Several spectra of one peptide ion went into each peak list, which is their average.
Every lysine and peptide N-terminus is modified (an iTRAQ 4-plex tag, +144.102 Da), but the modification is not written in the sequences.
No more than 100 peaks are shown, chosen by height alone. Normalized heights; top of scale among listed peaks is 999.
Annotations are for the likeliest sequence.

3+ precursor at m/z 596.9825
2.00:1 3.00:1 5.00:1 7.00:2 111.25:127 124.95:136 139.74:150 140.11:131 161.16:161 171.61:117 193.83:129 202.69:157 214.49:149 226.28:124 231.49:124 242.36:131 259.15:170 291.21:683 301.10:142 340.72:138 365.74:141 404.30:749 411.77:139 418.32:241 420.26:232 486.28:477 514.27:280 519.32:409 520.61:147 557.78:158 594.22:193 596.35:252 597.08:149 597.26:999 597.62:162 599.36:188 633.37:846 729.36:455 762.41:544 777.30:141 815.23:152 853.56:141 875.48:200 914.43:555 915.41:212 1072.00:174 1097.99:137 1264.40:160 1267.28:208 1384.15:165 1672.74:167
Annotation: y4 = 633.37 | y2 = 404.30 | y1 = 291.21 | b7 = 914.43 | y5 = 762.41 | b3 = 486.28 | b5 = 729.36 | y3 = 519.32 | y6 = 875.48 | b1 = 259.15
Candidate: NINENANLENDIK 0.99
Modifications: only the fixed ones; Elemental formula: C69[13C]6H125N21[15N]2O27; Explained intensity: 43%; Stretches of unproven order: I2-N3, E4-N5, A6-N7

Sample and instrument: The sample was prepared from Plasmodium falciparum. The method of fragmentation was HCD.